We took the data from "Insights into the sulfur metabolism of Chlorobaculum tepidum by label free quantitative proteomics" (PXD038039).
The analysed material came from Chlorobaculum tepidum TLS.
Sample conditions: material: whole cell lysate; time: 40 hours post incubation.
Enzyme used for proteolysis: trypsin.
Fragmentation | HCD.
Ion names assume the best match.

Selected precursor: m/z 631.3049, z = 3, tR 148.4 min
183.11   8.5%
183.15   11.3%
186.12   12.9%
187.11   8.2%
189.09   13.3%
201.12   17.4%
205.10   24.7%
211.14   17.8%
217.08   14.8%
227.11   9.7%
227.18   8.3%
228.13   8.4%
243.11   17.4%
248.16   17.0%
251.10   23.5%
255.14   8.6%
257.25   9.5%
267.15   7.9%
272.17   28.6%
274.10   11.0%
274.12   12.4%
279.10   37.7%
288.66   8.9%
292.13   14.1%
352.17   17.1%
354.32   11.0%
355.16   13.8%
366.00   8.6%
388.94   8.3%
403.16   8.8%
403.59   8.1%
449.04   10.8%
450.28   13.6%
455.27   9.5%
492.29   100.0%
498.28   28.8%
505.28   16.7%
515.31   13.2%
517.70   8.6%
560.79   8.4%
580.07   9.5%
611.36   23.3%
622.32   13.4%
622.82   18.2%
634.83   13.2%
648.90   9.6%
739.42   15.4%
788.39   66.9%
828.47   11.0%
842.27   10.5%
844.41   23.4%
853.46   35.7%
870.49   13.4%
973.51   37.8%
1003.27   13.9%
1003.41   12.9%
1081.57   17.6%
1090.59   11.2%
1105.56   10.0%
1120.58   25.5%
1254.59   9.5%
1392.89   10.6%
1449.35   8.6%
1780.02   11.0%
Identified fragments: y(2) = 248.16 | y(4) = 505.28 | y(7) = 788.39 | y(9) = 973.51 | y(10) = 1120.58 | y(10)++ = 560.79 | y(15)++ = 844.41 | b(2) = 205.10 | b(3) = 292.13 | b(3)-H2O = 274.12 | b(4)-H2O = 403.16 | b(12)-H2O = 1254.59 | internal SEG = 274.10 | internal GFF = 352.17 | internal PADA = 355.16
Top hit: GFSEGFFFGKPADAWTK (good, 90%)
Mods: none; Chemical formula: C92H122N20O24; Mass error: -0.6 ppm; Explained intensity: 29%; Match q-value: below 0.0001; Protein's organism: Chlorobaculum tepidum; Measured neutral mass: 1890.893 Da